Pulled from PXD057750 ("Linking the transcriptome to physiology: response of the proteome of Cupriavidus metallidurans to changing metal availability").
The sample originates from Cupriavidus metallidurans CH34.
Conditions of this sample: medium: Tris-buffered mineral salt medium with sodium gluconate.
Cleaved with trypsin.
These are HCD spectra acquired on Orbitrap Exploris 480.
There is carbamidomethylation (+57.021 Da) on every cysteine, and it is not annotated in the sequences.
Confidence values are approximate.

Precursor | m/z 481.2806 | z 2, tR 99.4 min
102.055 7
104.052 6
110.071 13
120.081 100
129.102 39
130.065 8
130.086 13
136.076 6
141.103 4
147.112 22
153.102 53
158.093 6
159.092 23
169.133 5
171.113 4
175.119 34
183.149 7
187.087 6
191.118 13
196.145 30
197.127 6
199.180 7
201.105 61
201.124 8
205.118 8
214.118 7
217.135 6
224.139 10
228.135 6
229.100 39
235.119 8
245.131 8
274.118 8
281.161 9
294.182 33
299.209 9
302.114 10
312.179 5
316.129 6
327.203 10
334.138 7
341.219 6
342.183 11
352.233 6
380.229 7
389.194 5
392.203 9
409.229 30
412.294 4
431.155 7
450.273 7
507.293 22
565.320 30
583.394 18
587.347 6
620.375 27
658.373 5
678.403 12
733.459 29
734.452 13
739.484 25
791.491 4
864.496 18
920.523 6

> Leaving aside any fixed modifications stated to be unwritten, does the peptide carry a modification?
None.

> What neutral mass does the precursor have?
Evaluating 2 × (m/z − 1.00728) gives 960.547 Da.

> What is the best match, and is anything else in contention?
#1 PMLLGGVFK [high]

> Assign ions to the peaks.
147.112 (y1); 294.182 (y2); 450.273 (y4); 507.293 (y5); 620.375 (y6); 733.459 (y7); 864.496 (y8); 229.100 (b2); 342.183 (b3); 129.102 (y1-H2O); 130.086 (y1-NH3); 201.105 (a2); 214.118 (int GGV); 228.135 (int LGG); 327.203 (int LGGV); 341.219 (int LLGG); 104.052 (imm. M); 120.081 (imm. F)

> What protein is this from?
2-hydroxychromene-2-carboxylate isomerase (Rmet_4196, Q1LFL3), residues 38 to 46.